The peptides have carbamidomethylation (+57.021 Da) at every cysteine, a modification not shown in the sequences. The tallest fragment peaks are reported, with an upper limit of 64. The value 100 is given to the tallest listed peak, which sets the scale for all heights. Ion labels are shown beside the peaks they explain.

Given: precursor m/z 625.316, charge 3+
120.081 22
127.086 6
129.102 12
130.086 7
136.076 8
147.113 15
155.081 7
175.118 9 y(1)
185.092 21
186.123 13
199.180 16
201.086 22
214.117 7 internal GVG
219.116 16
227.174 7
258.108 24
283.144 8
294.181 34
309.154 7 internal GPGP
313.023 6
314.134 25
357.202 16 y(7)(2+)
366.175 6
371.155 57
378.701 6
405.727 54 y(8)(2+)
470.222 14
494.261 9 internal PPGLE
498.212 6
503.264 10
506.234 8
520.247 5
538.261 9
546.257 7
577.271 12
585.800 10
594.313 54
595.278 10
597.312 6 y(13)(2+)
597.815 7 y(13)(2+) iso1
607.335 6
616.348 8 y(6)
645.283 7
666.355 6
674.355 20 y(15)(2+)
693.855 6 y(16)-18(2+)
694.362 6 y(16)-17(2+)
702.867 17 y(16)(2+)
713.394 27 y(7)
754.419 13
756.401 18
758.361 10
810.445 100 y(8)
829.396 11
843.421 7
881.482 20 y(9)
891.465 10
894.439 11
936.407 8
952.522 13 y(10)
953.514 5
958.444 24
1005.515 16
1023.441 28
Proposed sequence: [Carbamyl]-AAQGVGPGPGSAAPPGLEAAR
Match probability: 0.90
Competing matches: none found
PTMs: carbamylation on the N-terminus | Theoretical neutral mass: 1872.9442 Da | Share of listed intensity explained: 33% | Backbone bonds with an ion: 9 of 20 | Observed mass: 1872.926 Da | Residues the ladder does not order: A1-V5, P7-G8, P9-S11, G16-A20

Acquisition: Species of origin: Homo sapiens. The digest was prepared with trypsin. MS2 fragmentation method: HCD.